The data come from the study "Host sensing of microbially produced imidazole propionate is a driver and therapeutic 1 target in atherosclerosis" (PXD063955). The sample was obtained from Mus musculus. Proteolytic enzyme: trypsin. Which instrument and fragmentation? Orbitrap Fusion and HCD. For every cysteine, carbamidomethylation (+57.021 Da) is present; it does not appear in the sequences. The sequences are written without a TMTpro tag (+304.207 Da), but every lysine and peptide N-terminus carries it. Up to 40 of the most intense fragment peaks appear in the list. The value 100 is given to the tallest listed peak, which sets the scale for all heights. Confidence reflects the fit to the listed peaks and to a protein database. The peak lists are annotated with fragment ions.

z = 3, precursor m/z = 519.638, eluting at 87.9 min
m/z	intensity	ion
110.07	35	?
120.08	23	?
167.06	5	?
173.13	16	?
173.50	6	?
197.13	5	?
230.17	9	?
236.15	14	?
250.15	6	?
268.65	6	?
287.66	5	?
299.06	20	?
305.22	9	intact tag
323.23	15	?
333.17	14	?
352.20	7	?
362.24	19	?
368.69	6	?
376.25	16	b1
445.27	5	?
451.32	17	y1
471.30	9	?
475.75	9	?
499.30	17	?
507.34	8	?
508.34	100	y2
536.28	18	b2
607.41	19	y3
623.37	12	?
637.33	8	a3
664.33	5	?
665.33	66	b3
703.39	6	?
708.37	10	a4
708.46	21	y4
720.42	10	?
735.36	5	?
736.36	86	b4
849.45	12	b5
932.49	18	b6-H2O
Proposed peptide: ACEAITVGK
How sure: secure
Close rivals: nothing close
Formula: C55[13C]14H119N13[15N]4O20S; Share of listed intensity explained: 57%; Bond coverage: 8 of 8; Protein: Guanine nucleotide-binding protein-like 1 (Gnl1, P36916); Position in protein: 293-301; Organism: Mus musculus; Measured neutral mass: 1555.892 Da